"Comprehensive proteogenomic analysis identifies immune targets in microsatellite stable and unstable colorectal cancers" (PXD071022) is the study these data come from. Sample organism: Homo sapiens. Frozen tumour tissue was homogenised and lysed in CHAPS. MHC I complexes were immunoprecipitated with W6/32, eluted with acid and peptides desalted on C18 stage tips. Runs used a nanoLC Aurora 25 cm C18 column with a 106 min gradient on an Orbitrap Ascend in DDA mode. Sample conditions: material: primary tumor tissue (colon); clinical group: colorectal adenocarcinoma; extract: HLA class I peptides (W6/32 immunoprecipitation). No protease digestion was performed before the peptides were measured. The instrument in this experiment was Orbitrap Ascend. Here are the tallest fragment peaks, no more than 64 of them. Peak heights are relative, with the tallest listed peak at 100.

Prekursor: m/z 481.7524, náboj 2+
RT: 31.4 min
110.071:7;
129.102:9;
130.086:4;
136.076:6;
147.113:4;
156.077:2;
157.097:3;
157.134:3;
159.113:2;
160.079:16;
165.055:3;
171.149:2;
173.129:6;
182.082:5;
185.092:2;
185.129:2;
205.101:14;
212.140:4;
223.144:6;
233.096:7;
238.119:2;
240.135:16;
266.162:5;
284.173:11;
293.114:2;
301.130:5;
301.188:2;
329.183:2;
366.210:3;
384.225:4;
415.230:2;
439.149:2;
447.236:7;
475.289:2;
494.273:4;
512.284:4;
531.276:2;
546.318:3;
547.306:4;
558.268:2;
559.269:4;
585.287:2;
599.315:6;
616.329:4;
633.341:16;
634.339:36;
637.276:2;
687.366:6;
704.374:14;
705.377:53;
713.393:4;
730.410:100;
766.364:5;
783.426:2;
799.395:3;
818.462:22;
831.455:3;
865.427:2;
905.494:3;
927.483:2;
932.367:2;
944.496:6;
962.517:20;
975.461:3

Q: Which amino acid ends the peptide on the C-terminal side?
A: Leucine or isoleucine, symbol L/I.

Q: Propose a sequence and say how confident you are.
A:
1. MTPSAKQSL [good]

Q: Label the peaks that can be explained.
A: y4 = 475.289, y7 +PSA = 730.410, y8 +T = 831.455, b2 +MT = 233.096, y3-H2O = 329.183, y6-NH3 = 616.329, a2 = 205.101, int. PSAK = 384.225, int. SAKQ = 415.230, int. PSAKQ = 512.284, int. PSAKQS = 599.315

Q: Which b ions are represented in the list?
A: b2.

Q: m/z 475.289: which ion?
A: m/z 475.289 is assigned as y4, that is, the last 4 residues (KQSL), charge 1+.